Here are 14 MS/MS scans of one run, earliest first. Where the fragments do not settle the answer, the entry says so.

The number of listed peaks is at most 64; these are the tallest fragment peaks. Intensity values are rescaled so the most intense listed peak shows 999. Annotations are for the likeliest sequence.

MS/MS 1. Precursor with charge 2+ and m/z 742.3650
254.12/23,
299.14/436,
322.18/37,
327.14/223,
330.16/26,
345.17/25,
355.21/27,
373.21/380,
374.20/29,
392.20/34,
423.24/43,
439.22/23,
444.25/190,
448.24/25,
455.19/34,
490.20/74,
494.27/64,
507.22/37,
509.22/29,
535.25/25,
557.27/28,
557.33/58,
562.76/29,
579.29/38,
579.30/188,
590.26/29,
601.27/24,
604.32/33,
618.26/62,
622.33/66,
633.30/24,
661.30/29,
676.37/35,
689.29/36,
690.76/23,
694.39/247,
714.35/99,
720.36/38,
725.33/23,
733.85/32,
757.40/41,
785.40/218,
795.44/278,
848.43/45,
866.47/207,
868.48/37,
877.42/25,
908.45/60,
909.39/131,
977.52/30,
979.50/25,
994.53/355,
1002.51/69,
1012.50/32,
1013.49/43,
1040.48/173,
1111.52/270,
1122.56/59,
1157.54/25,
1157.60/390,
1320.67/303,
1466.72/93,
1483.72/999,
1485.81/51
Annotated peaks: a2 299.14, b2 327.14, y3 373.21, int ATHL 423.24, y4 444.25, b7-H2O^2 455.19, b3 490.20, y5 557.33, y10^2 579.30, a4 590.26, b4 618.26, a5 661.30, y6-H2O 676.37, b5 689.29, y6 694.39, p-NH3^2 733.85, y7 795.44, y8 866.47, b7-H2O 909.39, y9-NH3 977.52, y9 994.53, b8 1040.48, b9 1111.52, y10 1157.60, y11 1320.67, p 1483.72
Proposed sequence: YYYQATHLAPEK
Confidence in the match: 0.99
PTMs: none | Elemental formula: C70H98N16O20 | Calculated monoisotopic mass: 1482.7143 Da | Mass error: +0.8 ppm

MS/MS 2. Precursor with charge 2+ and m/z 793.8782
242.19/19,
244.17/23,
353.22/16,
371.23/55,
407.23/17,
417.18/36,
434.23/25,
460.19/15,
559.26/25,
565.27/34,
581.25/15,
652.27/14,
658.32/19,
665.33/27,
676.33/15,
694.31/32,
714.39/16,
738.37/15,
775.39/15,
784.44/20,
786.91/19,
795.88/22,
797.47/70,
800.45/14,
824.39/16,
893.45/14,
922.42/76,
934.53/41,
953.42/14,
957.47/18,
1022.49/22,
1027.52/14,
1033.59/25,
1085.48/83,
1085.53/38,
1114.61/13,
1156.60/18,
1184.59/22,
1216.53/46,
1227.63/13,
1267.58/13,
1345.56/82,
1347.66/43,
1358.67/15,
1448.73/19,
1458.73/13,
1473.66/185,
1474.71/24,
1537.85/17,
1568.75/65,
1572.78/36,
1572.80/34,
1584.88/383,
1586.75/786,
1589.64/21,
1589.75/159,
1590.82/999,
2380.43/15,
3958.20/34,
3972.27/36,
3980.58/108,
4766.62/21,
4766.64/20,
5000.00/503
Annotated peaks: b2 242.19, b3-H2O 353.22, b3 371.23, y4 434.23, y5 565.27, b5 665.33, y6 694.31, b7 893.45, y8 922.42, b8 1022.49, y9 1085.48, y10 1216.53, y11 1345.56, y12 1473.66, p 1586.75
Proposed sequence: IKEMYEVEMSEAK
Confidence in the match: 0.99
PTMs: none | Elemental formula: C68H111N15O24S2 | Calculated monoisotopic mass: 1585.7368 Da | Mass error: +3.2 ppm

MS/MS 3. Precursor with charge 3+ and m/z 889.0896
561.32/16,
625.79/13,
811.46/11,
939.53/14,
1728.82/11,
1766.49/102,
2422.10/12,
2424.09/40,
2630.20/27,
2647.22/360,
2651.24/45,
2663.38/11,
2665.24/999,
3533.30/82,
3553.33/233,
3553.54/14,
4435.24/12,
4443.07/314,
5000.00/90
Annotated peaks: y4 561.32, y6 811.46, y7 939.53, y14 1728.82, y20 2424.09, p 2665.24
Proposed sequence: QLDSNHLEHSSFTDDQHLC[Carbamidomethyl]IIR
Confidence in the match: 0.60

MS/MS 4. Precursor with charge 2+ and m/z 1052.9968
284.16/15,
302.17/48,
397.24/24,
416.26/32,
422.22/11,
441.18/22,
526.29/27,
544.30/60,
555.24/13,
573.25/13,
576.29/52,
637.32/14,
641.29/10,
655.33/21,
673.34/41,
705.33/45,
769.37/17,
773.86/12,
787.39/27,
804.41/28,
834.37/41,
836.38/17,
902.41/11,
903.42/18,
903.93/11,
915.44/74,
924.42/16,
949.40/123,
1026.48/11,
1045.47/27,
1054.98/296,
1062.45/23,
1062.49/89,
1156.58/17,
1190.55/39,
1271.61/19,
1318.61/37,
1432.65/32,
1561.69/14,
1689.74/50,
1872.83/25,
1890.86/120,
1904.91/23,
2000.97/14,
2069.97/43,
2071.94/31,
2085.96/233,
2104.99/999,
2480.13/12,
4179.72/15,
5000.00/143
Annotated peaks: b3-H2O 284.16, b3 302.17, b4-H2O 397.24, y3 416.26, b5-H2O 526.29, b5 544.30, y4 576.29, b6-H2O 655.33, b6 673.34, y5 705.33, b7-H2O 769.37, b7 787.39, y6 834.37, y14^2 902.41, b8 915.44, y7 949.40, b9-NH3 1026.48, y8-NH3 1045.47, y8 1062.49, b10 1156.58, y9 1190.55, b11 1271.61, y10 1318.61, y11 1432.65, y12 1561.69, b14 1689.74, y15-H2O 1872.83, y15 1890.86, p 2104.99
Proposed sequence: TLSIEENQQLDEEC[Carbamidomethyl]LQR
Confidence in the match: 0.99
PTMs: carbamidomethylation on C14 | Elemental formula: C85H141N25O35S | Calculated monoisotopic mass: 2103.9743 Da | Mass error: +2.3 ppm

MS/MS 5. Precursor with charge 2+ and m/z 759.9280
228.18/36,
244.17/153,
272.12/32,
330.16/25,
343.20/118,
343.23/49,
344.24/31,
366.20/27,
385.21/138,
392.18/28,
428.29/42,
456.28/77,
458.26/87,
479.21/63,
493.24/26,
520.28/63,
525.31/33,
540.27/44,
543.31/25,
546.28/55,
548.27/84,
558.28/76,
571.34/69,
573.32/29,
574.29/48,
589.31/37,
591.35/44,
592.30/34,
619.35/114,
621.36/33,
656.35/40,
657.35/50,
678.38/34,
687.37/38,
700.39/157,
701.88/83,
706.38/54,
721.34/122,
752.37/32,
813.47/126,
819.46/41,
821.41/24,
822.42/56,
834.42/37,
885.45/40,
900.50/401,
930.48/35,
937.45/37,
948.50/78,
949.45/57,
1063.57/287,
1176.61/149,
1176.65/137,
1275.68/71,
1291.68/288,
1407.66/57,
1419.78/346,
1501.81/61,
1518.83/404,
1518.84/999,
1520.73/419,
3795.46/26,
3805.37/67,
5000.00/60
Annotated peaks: y2 244.17, y3 343.23, y4 458.26, y5 571.34, y6 700.39, b7 819.46, b8 948.50, b10 1176.61, b11 1275.68, p 1518.84
Proposed sequence: IKDLYSVEIDVPK
Confidence in the match: 0.90
PTMs: none | Elemental formula: C70H115N15O22 | Calculated monoisotopic mass: 1517.8341 Da | Mass error: +4.8 ppm

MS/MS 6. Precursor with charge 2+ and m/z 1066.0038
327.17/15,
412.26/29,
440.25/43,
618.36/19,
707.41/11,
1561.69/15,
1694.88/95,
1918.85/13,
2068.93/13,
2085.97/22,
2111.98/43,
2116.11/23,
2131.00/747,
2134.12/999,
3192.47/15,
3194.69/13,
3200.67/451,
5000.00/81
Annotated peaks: y15 1561.69, y18 1918.85, p 2131.00
Proposed sequence: IVEIDAHC[Carbamidomethyl]GC[Carbamidomethyl]AMSGLIADAK
Confidence in the match: 0.60

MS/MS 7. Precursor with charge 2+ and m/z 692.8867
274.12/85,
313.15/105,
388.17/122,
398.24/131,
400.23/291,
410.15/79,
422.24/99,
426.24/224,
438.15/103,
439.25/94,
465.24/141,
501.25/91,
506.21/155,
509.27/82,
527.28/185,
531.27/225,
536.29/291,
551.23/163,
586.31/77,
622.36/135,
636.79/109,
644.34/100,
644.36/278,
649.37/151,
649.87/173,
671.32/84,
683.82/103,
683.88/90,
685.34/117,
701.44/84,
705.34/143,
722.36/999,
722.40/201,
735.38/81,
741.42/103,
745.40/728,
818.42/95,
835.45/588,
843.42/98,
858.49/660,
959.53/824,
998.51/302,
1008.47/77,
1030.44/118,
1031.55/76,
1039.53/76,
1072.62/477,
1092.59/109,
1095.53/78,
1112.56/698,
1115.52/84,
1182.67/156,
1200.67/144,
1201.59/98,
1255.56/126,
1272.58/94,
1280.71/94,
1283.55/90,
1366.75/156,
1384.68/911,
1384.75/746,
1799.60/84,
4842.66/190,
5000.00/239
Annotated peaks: b3 313.15, y3 400.23, b4 426.24, b5-H2O 509.27, b5 527.28, y4 531.27, b6-H2O 622.36, y5 644.36, y11^2 649.37, y11^2 iso1 649.87, p-H2O^2 683.88, b7 741.42, y6 745.40, y7 858.49, y8 959.53, y9 1072.62, y10-H2O 1182.67, y10 1200.67, y11-NH3 1280.71, p 1384.75
Proposed sequence: SPQLTLTLMPQR
Confidence in the match: 0.99
PTMs: none | Elemental formula: C60H105N17O18S | Calculated monoisotopic mass: 1383.7544 Da | Mass error: +3.2 ppm
Further peaks fit a co-eluting peptide: LC[Carbamidomethyl]NYLWANGFK, charge 2, m/z 693.34; its peaks: b2 274.12, b3 388.17, y5 536.29, b4 551.23, y6 722.36, y7 835.45, y8 998.51, y9 1112.56, y10 1272.58

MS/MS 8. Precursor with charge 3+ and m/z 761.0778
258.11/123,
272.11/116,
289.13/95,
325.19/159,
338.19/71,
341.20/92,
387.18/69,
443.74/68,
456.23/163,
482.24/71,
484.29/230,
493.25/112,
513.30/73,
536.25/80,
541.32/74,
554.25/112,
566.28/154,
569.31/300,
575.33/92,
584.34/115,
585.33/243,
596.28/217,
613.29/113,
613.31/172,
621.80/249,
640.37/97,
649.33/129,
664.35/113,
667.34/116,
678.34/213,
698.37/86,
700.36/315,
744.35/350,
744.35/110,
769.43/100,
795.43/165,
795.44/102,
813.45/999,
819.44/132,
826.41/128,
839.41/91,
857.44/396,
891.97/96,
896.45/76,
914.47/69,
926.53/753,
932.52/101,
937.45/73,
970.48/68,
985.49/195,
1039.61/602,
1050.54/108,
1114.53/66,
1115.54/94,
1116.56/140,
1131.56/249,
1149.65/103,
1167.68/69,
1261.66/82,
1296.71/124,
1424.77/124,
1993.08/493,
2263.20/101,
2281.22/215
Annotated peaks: int EQ 258.11, b2-NH3 272.11, b2 289.13, int PIN 325.19, int PINM 456.23, b4-NH3 482.24, y4 484.29, b9^2 493.25, int PINMI 569.31, y10-H2O^2 575.33, y10^2 584.34, y5 585.33, b5-NH3 596.28, b11-NH3^2 613.29, b5 613.31, b11^2 621.80, b12^2 678.34, y6 700.36, b6 744.35, y14^2 769.43, y7-H2O 795.43, y7 813.45, b7-H2O 839.41, b7 857.44, y16^2 891.97, b8-H2O 896.45, b8 914.47, y8 926.53, b9 985.49, y9 1039.61, b10 1114.53, y10-H2O 1149.65, y10 1167.68, y11 1296.71, y13 1424.77, y18 1993.08
Proposed sequence: C[Carbamidomethyl]KPINMIGAEQLLLDTHSLK
Confidence in the match: 0.99
PTMs: carbamidomethylation on C1 | Elemental formula: C99H169N27O30S2 | Calculated monoisotopic mass: 2280.1970 Da | Mass error: +6.4 ppm

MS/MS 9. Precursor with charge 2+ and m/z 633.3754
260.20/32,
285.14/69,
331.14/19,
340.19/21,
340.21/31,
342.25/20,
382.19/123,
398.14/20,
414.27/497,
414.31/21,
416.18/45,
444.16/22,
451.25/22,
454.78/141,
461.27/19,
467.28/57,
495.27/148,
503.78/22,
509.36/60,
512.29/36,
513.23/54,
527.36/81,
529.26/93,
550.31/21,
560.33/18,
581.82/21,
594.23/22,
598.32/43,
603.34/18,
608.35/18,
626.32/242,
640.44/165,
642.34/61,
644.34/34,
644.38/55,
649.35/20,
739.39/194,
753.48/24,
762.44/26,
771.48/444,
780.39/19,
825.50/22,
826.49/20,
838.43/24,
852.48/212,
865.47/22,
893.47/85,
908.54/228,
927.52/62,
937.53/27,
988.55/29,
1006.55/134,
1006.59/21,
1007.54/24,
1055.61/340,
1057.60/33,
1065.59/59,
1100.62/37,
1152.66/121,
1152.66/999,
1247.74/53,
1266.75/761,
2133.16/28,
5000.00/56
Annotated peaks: y2 260.20, int FH 285.14, b3-H2O 340.21, int PFH 382.19, y4 414.27, int FHM 416.18, y8^2 454.78, a4 467.28, b4 495.27, b9^2 503.78, int PFHM 513.23, y5 527.36, int FHML 529.26, a5 598.32, b5 626.32, y6 640.44, b6 739.39, y7 771.48, b7 852.48, y8 908.54, b9-H2O 988.55, b9 1006.55, y9 1055.61, y10 1152.66
Proposed sequence: LPFHMLLPGLK
Confidence in the match: 0.99
PTMs: none | Elemental formula: C62H100N14O12S | Calculated monoisotopic mass: 1264.7366 Da | Mass error: -0.3 ppm

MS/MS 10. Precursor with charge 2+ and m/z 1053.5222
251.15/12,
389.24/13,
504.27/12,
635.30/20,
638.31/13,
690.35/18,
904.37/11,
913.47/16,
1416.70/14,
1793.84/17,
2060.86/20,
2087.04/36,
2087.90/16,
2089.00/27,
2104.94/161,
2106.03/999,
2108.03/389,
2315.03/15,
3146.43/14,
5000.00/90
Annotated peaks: b2 251.15, y3 389.24, y4 504.27, y5 690.35, b13 1416.70, p 2106.03
Proposed sequence: HLATGNFDGYIQVWDLEK
Confidence in the match: 0.60

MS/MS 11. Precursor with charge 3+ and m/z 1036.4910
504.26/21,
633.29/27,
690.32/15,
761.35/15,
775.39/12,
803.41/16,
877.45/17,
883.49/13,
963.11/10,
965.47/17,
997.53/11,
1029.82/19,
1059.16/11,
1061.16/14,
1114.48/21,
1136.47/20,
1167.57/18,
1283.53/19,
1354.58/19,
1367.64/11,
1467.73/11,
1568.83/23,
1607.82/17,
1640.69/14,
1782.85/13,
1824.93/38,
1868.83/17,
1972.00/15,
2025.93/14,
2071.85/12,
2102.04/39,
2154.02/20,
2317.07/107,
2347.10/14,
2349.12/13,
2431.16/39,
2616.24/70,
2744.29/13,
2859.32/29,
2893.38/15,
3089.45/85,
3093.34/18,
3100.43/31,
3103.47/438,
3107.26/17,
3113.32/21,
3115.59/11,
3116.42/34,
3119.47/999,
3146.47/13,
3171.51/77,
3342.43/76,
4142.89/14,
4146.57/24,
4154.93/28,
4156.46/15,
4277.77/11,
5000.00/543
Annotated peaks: y4 504.26, y5 633.29, y6 761.35, b16^2 877.45, b8 883.49, b9 997.53, y9 1136.47, y10 1283.53, y11 1354.58, b14 1568.83, b15-H2O 1607.82, y14 1640.69, b17 1824.93, b18 1972.00, b21 2347.10
Proposed sequence: KQEEAALLNEIEVTGQAFEDMQEQNSR
Confidence in the match: 0.90
PTMs: none | Elemental formula: C129H207N37O50S | Calculated monoisotopic mass: 3106.4513 Da | Mass error: -0.0 ppm

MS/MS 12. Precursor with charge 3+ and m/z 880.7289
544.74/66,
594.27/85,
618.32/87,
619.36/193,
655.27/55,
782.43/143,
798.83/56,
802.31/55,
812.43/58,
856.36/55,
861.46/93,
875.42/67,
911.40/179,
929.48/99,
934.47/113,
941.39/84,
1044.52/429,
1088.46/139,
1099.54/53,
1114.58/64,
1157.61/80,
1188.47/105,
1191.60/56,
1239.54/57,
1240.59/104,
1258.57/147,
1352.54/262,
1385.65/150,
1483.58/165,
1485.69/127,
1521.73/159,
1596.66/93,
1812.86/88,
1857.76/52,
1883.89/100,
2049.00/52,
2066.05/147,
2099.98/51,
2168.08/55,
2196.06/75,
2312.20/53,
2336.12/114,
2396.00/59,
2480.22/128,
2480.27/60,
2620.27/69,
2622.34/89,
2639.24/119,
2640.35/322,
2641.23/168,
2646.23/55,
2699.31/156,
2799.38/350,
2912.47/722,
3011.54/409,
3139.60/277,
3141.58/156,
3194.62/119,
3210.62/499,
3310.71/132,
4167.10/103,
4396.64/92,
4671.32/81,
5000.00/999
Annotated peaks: y5 619.36, y6 782.43, b13^2 798.83, b14^2 856.36, b7 911.40, y7 929.48, y8 1044.52, y9 1157.61, b11 1352.54, y11-H2O 1385.65, b12 1483.58, b13 1596.66
Proposed sequence: LEC[Carbamidomethyl]HIEEPNDDMIDFYSIMIR
Confidence in the match: 0.90
PTMs: carbamidomethylation on C3 | Elemental formula: C114H174N28O38S3 | Calculated monoisotopic mass: 2639.1706 Da | Mass error: -2.2 ppm

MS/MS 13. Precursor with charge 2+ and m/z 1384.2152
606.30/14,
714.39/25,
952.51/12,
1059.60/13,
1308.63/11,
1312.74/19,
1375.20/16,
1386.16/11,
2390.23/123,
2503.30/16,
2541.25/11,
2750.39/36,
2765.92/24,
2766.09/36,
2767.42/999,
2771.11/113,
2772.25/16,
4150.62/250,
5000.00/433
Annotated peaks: y5 606.30, y10 1059.60, b12 1308.63, y13 1312.74, p-H2O^2 1375.20, y23 2390.23, y24 2503.30, p 2767.42
Proposed sequence: TYIPGQGNNSYIFPGVGLAIVTC[Carbamidomethyl]GIR
Confidence in the match: 0.60

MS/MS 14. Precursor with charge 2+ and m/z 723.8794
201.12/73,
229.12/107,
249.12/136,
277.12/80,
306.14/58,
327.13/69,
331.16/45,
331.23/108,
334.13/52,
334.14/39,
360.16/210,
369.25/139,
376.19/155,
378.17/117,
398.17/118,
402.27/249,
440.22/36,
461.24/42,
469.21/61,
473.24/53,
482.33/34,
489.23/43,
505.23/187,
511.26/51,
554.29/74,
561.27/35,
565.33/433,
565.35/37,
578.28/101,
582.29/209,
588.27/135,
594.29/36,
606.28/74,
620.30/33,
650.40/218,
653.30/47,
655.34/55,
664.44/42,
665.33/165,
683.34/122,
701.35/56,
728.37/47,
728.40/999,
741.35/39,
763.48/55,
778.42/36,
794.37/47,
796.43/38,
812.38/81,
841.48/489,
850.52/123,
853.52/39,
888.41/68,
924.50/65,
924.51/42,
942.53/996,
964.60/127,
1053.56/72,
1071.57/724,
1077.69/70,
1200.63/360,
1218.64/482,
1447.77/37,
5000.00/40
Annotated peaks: a2 201.12, b2 229.12, int YAA 306.14, int YY 327.13, y3 331.23, int FET-H2O 360.16, b3 376.19, int FET 378.17, int YYA 398.17, y4 402.27, int YYAA 469.21, b4 505.23, int IYYA 511.26, y5 565.33, a5 578.28, b5-H2O 588.27, b5 606.28, b6-H2O 701.35, y6 728.40, y7 841.48, y8-H2O 924.51, y8 942.53, y9-H2O 1053.56, y9 1071.57, y10-H2O 1200.63, y10 1218.64
Proposed sequence: DIFETIYYAALK
Confidence in the match: 0.99
PTMs: none | Elemental formula: C70H103N13O20 | Calculated monoisotopic mass: 1445.7442 Da | Mass error: +0.0 ppm
Further peaks fit a co-eluting peptide: ALLAILSIPLPAPR, charge 2, m/z 722.97; its peaks: b4 369.25, b5 482.33, y6 650.40, y7 763.48, y8 850.52

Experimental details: In terms of species, the sample is from Adineta vaga. The protease here was trypsin. The instrument was timsTOF Pro.